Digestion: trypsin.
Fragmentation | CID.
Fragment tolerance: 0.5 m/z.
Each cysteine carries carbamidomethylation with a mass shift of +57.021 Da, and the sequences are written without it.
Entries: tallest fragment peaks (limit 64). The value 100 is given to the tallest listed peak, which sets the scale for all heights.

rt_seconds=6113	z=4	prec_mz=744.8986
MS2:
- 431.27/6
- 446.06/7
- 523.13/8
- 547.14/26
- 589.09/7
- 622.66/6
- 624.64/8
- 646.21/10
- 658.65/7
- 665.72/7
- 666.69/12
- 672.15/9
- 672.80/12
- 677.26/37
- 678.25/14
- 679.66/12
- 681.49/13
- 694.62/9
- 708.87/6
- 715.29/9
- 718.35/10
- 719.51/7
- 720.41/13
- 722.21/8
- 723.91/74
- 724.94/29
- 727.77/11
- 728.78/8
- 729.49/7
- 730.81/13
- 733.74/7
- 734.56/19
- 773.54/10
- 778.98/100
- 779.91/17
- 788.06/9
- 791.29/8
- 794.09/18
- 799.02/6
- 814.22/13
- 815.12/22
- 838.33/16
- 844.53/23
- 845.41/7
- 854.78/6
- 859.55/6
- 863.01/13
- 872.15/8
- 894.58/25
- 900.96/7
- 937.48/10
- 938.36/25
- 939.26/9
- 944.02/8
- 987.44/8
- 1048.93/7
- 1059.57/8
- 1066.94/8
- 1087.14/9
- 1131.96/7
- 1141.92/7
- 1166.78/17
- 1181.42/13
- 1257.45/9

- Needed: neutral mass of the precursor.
  Neutral mass: 2975.565 Da; formula: (m/z − 1.00728) × 4.

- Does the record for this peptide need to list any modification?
  The answer is no.

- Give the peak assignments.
  y4	547.14
y5 +V	646.21
y8 +AAA	859.55
y9 +Q	987.44
b7	791.29
b12²⁺	681.49
b15²⁺ +LAE	838.33
b16²⁺ +L	894.58
b17²⁺ +S	938.36
b19²⁺ +DQ	1059.57
b14²⁺ or b7-H2O	773.54

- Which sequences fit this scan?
  EVLAQLHEEAQLLAELSDQAAAVTWLK
Certainty: high, 99%

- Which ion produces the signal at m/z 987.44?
  For m/z 987.44, the assignment is y9: the last 9 residues (QAAAVTWLK), charge 1+.

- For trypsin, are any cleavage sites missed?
  Missed sites: 0.